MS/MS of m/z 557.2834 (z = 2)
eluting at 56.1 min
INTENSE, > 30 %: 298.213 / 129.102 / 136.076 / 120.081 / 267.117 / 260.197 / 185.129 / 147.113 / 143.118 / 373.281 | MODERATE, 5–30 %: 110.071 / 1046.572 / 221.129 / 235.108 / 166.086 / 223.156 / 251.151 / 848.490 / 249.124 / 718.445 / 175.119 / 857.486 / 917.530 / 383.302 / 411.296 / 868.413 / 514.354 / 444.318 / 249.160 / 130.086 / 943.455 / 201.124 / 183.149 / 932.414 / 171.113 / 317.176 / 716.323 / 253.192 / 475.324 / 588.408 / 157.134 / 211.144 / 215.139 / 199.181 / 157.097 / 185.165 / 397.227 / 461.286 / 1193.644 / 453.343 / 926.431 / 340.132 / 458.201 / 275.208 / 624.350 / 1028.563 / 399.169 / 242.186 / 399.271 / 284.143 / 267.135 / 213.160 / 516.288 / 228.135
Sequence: GLNLENYYK, 50%
Observed mass: 1112.552 Da
Annotated peaks: {"129.102": "y1-H2O", "130.086": "y1-NH3", "136.076": "imm(Y)", "143.118": "a2", "147.113": "y1", "171.113": "b2", "716.323": "y5", "926.431": "y7-NH3", "943.455": "y7"}

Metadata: Digestion was done with trypsin. Instrument: Orbitrap Exploris 480.